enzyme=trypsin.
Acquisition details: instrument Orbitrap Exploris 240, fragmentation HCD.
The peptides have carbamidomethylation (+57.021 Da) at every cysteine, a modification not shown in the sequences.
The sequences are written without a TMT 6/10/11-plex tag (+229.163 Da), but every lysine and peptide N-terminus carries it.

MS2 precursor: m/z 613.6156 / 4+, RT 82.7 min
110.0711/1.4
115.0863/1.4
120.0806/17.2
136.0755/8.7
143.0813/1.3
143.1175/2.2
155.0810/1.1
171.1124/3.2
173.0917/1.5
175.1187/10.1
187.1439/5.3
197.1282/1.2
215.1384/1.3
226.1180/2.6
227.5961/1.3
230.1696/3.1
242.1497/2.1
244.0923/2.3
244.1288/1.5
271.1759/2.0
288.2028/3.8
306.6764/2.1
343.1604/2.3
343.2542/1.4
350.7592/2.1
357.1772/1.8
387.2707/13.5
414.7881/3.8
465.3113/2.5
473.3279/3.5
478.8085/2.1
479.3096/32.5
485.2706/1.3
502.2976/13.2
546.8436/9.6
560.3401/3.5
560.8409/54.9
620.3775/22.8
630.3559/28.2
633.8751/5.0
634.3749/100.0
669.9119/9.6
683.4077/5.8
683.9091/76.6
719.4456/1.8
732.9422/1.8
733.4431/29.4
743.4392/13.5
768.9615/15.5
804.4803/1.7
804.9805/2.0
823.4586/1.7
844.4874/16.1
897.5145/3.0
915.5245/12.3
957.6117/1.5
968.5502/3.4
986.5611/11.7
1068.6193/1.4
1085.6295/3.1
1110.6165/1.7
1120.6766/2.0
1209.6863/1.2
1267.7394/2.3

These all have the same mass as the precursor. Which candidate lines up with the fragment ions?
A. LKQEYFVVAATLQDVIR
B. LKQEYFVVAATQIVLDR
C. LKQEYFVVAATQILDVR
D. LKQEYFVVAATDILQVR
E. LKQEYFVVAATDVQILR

Candidate A. Totals of matched b and y ions: 23 for A, 20 for B, 20 for C, 19 for D and 20 for E.

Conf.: 0.99
Fragment annotation:
175.1187	y_1
288.2028	y_2
387.2707	y_3
502.2976	y_4
630.3559	y_5
743.4392	y_6
844.4874	y_7
915.5245	y_8
986.5611	y_9
1085.6295	y_10
343.2542	b_1
350.7592	b_2(2+)
414.7881	b_3(2+)
957.6117	b_4
479.3096	b_4(2+)
1120.6766	b_5
560.8409	b_5(2+)
1267.7394	b_6
634.3749	b_6(2+)
683.9091	b_7(2+)
733.4431	b_8(2+)
768.9615	b_9(2+)
804.4803	b_10(2+)
271.1759	y_2-NH3
485.2706	y_4-NH3
306.6764	y_5-H2O(2+)
897.5145	y_8-H2O
968.5502	y_9-H2O
115.0863	int AA-CO
143.0813	int AA
143.1175	int VA-CO
155.0810	int AT-H2O
171.1124	int VA
173.0917	int AT
187.1439	int TL-CO
197.1282	int TL-H2O
215.1384	int TL
226.1180	int AAT-H2O
242.1497	int LQ
244.0923	int QD
244.1288	int AAT
343.1604	int QDV
357.1772	int LQD
120.0806	imm. F
136.0755	imm. Y
230.1696	tag ion
804.9805	b_10(2+) isotope